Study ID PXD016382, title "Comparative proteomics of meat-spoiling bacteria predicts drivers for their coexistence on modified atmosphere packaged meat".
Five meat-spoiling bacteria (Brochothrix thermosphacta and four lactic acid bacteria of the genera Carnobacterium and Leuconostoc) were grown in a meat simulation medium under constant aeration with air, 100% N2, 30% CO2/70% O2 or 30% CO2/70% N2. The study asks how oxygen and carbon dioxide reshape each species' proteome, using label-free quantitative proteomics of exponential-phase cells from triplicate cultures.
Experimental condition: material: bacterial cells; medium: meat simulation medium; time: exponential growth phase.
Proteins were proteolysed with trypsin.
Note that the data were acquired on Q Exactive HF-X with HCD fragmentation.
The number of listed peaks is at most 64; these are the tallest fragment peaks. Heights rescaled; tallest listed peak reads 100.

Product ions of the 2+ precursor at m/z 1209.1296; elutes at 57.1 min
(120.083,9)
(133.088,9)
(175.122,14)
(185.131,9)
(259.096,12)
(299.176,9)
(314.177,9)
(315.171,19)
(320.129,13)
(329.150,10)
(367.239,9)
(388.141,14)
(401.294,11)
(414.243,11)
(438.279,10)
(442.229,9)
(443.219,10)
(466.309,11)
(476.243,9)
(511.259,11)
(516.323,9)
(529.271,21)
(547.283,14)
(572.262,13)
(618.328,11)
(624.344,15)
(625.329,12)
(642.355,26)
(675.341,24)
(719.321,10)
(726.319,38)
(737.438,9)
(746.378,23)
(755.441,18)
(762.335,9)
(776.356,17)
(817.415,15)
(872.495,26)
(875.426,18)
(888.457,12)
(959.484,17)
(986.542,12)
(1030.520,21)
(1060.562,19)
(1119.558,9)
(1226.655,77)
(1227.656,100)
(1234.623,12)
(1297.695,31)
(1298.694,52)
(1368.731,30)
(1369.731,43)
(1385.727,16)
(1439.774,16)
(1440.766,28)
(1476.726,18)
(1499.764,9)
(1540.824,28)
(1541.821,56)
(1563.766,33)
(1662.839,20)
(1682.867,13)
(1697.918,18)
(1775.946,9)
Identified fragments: y12-CH4SO 1298.694, y15 1563.766, b6 642.355, y8 872.495, b5 529.271, y16 1662.839, b3 315.171, y14 1476.726, b7 755.441, b6-H2O 624.344, y1 175.122, y17++ 888.457, b6-NH3 625.329, y9 986.542, y11 1234.623, y3 401.294, b4 414.243, b5-H2O 511.259, internal NVD 329.150, y15-CH4SO 1499.764, y4 516.323
Best match: SLNVDIIVSGGQTM(+15.99)NPSTADLLR, probability 90%
PTMs: oxidation on M14 | Chemical formula: C101H173N29O37S | Precursor error: +7.4 ppm | Backbone bonds with an ion: 13 of 22 | Observed mass: 2416.245 Da | Order not shown by the fragments: S1-N3, G10-Q12, T13-M14, P16-A19
Further peaks fit a co-eluting peptide: AIEEEFGVTAAAPVAAAAAGAAAEEK (2+, m/z 1208.12): b2 185.131, b3 314.177, b4 443.219, y4 476.243, y5 547.283, b5 572.262, y7 675.341, y8 746.378, b7 776.356, y9 817.415, b8 875.426, y14 1226.655, y15 1297.695, y16 1368.731, y17 1439.774, y18 1540.824